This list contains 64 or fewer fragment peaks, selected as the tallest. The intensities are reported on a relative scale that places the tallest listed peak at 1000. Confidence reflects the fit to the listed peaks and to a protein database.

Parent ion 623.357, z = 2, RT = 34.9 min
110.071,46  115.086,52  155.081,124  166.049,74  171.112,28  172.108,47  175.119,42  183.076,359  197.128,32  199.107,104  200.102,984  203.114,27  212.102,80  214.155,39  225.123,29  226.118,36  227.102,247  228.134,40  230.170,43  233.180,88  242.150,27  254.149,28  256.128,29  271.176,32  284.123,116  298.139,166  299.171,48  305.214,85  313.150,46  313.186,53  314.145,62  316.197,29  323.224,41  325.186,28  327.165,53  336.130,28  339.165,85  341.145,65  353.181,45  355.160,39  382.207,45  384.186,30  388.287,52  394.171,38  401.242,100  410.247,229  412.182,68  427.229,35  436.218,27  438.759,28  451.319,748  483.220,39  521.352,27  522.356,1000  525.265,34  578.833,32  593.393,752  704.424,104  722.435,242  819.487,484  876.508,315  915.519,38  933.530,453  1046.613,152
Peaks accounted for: y1+ +K[TMTpro] (451.319), y2+ +A (522.356), y3+ +A (593.393), y4+ +E (722.435), y5+ +P (819.487), y5++ (410.247), y6+ +G (876.508), y6++ (438.759), y7+ +G (933.530), y8+ +L (1046.613), b2+ +AQ (200.102), b3+ +L (313.186), b5+ +GG (427.229), y4-H2O+ (704.424), y5-H2O++ (401.242), y7-H2O+ (915.519), y9-H2O++ (578.833), b2-NH3+ (183.076), b4-NH3+ (353.181), a2+ (172.108), int(GP) (155.081), int(LG) (171.112), int(PE-CO) (199.107), int(GGP) (212.102), int(QL-CO) (214.155), int(PE) (227.102), int(LGG) (228.134), int(QL) (242.150), int(GPE) (284.123), int(PEA) (298.139), int(QLG) (299.171), int(LGGP) (325.186), int(GGPE) (341.145), int(GPEA) (355.160), whole tag (305.214)
First choice: AQLGGPEAAK[TMTpro]
ID confidence: confident
Molecular formula: C48[13C]7H93N13[15N]2O17 | Theoretical neutral mass: 1244.7049 Da | Bond coverage: 8 of 9 | Protein match: Heat shock protein beta-1 (HSPB1, P04792) | Position in protein: 189-198 | Species: Homo sapiens | Precursor neutral mass: 1244.699 Da | Order not fixed by the main ion series: A1-Q2

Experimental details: Taxonomy: Homo sapiens. Proteolysis: trypsin. How were the spectra acquired? On Orbitrap Exploris 480, using HCD.